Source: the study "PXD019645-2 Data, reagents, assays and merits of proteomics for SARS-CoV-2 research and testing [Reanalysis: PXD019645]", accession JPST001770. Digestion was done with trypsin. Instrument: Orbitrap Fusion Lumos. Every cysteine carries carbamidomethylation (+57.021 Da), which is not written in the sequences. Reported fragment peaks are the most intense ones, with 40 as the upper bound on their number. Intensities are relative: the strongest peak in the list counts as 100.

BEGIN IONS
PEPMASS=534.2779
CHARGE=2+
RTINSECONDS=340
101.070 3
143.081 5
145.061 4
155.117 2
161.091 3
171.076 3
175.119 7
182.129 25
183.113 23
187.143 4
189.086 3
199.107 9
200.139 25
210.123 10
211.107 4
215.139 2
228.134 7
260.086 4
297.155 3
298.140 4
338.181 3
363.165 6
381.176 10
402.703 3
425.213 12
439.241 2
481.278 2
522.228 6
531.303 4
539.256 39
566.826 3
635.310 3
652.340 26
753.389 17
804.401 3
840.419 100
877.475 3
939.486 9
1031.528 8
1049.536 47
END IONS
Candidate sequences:
#1 QVSTLNSYR [99%]
Modified residues: none
Elemental formula: C45H74N14O16
Calculated mass: 1066.5407 Da
Precursor mass error: +0.5 ppm
Intensity explained: 64%
Order taken from the database: none
Fragment ions:
m/z 101.070: a1
m/z 161.091: internal-ST-CO
m/z 171.076: internal-ST-H2O
m/z 175.119: y1
m/z 187.143: internal-TL-CO
m/z 189.086: internal-ST
m/z 200.139: a2
m/z 210.123: b2-H2O
m/z 211.107: b2-NH3
m/z 215.139: internal-TL
m/z 228.134: b2
m/z 297.155: b3-H2O
m/z 298.140: b3-NH3
m/z 338.181: y2
m/z 425.213: y3
m/z 522.228: y4-NH3
m/z 539.256: y4
m/z 635.310: y5-NH3
m/z 652.340: y5
m/z 753.389: y6
m/z 840.419: y7
m/z 939.486: y8